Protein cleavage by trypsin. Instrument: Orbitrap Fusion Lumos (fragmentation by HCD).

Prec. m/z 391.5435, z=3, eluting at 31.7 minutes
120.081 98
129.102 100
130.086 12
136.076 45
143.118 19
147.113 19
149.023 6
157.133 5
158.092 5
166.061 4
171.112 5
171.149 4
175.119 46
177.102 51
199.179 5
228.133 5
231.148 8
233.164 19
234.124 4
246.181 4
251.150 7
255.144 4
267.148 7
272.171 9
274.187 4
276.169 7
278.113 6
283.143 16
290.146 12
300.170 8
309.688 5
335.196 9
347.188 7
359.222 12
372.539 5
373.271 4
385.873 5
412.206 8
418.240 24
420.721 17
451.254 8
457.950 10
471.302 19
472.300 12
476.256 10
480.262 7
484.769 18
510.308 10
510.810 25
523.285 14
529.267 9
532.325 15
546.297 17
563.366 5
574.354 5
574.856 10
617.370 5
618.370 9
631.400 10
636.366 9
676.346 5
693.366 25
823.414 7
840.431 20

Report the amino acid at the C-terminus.
Arginine (R).

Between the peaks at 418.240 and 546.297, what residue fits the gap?
The peaks are 128.057 apart, matching glutamine (Q) with residue mass 128.059.

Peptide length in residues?
Its length is 9 residues.

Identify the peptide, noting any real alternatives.
GFKFFQKDR
Reliability: 99%

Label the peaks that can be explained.
immonium F = 120.081, y1-17 = 158.092, y1 = 175.119, a2 = 177.102, internal FK = 276.169, y2 = 290.146, y5^2 = 347.188, y8^3 = 372.539, parent-17^3 = 385.873, y6-17^2 = 412.206, y3 = 418.240, y6^2 = 420.721, y7-17^2 = 476.256, b4 = 480.262, y7^2 = 484.769, y4-17 = 529.267, y4 = 546.297, y5-17 = 676.346, y5 = 693.366, y6-17 = 823.414, y6 = 840.431